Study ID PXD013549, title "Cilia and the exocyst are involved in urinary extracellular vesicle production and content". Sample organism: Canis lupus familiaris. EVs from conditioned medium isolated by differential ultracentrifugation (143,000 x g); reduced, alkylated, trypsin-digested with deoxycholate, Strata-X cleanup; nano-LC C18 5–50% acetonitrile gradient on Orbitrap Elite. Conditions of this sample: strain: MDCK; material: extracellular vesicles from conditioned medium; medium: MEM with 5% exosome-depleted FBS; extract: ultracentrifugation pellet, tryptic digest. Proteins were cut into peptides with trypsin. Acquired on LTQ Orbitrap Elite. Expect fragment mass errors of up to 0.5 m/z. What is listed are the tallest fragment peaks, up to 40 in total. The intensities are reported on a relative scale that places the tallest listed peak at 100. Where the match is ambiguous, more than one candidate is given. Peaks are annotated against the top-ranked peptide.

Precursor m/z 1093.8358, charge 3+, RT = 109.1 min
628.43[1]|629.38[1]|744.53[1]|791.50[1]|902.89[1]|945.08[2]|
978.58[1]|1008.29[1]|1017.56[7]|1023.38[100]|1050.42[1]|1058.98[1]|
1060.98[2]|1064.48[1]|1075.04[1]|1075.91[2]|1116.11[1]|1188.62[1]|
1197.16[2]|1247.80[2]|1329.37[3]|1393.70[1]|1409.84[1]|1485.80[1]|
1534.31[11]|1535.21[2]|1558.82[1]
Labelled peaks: 945.08 y17++; 1023.38 y27+++; 1247.80 y22++; 1329.37 y23++; 1534.31 y27++
Top hit: VLPGQQYTYILDASQDHSPGEEDSNC(+57.02)VTR - 90%
PTMs: carbamidomethylation on C26 | Calculated mass: 3278.4786 Da | Error: +2.1 ppm | Share of listed intensity explained: 77% | Bonds covered: 4 of 28 | Observed mass: 3278.486 Da | Order not fixed by the main ion series: V1-L2, P3-Q6, T8-D12, A13-R29